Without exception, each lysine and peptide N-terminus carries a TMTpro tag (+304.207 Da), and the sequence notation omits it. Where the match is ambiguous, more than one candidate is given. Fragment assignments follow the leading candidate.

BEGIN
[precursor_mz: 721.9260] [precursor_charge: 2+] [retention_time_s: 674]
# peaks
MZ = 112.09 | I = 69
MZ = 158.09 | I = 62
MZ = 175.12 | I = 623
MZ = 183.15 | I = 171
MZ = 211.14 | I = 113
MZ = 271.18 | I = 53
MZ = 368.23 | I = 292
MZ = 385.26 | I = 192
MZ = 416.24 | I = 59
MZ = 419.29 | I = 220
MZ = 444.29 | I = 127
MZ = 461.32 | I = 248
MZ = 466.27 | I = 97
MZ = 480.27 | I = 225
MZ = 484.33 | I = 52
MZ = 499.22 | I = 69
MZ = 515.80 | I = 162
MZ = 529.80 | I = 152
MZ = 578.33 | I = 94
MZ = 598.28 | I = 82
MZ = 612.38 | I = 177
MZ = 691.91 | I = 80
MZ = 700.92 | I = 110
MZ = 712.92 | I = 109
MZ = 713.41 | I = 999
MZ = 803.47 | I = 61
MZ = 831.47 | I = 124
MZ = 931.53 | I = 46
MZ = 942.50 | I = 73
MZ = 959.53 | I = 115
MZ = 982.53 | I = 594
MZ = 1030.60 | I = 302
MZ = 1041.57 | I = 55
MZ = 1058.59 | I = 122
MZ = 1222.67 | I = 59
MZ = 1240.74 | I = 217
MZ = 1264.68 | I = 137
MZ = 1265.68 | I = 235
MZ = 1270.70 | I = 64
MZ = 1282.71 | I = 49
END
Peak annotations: 175.12: y1 +R, 385.26: y3 +PI, 484.33: y4 +V, 612.38: y5 +Q, 982.53: y9, 461.32: b1 +R, 831.47: b5, 416.24: b5²⁺, 959.53: b6 +Q, 480.27: b6²⁺, 1058.59: b7 +V, 529.80: b7²⁺, 578.33: b8²⁺ +P, 158.09: y1-NH3, 271.18: y2-NH3, 368.23: y3-NH3, 942.50: b6-NH3, 1041.57: b7-NH3, 803.47: a5, 931.53: a6, 1030.60: a7, 712.92: precursor-H2O²⁺, 713.41: precursor-NH3²⁺, 183.15: int PI-CO, 211.14: int PI, 499.22: int PSGEQ, 598.28: int PSGEQV, 112.09: imm. R-NH3
Proposed peptide: RPSGEQVPIR
Conf.: firm, 99%
Calculated mass: 1441.8326 Da | Explained intensity: 77% | Bond coverage: 6 of 9 | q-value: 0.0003 | Protein match: Glutamyl aminopeptidase (Enpep, P16406) | Taxon: Mus musculus | Stretches of unproven order: P2-E5

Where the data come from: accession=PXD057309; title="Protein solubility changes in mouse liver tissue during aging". The material is from Mus musculus. Sample conditions: run type: fraction series; material: liver; fraction: 22. The sample was digested using trypsin. Instrument = Orbitrap Exploris 480; fragmentation = HCD.